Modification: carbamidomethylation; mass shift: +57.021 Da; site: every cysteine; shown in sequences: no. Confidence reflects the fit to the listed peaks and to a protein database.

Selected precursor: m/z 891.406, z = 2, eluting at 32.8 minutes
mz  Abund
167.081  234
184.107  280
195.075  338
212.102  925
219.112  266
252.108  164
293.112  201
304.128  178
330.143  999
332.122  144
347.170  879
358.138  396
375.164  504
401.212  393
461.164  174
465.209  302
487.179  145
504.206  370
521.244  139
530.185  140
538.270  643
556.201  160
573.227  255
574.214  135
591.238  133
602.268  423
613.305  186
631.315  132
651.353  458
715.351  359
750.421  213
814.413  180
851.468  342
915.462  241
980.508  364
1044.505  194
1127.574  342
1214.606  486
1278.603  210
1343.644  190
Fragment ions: a2 (184.107), b2-NH3 (195.075), b2 (212.102), internal HN (252.108), internal YE (293.112), a3 (347.170), b3-NH3 (358.138), b3 (375.164), y4-CH4SO (401.212), y4 (465.209), b4-NH3 (487.179), b4 (504.206), y5-CH4SO (538.270), b5-H2O (573.227), b5-NH3 (574.214), b5 (591.238), y5 (602.268), y6-CH4SO (651.353), y6 (715.351), y7-CH4SO (750.421), y7 (814.413), y8-CH4SO (851.468), y8 (915.462), y9-CH4SO (980.508), y9 (1044.505), y10-CH4SO (1127.574), y11-CH4SO (1214.606), y11 (1278.603), y12-CH4SO (1343.644)
Top candidate: [+26.0157]-QGYESFETVLHNGM[+15.9949]K
Confidence in the match: strong, 85%
Calculated monoisotopic mass: 1780.8090 Da; Matched intensity: 79%; Bond coverage: 10 of 14; Protein: Beta-lactamase domain protein (Fjoh_4881, A5FA92); Order not fixed by the main ion series: Q1-G2, N12-K15

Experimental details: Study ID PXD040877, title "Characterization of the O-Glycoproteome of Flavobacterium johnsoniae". In terms of species, the sample is from Flavobacterium johnsoniae UW101. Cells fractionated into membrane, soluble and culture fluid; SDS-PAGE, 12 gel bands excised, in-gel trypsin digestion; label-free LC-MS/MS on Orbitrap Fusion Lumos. Sample details: strain: UW101; material: soluble fraction; extract: SDS-PAGE gel bands, trypsin digest. Proteins were cut into peptides with trypsin. Acquisition was done on Orbitrap Fusion Lumos.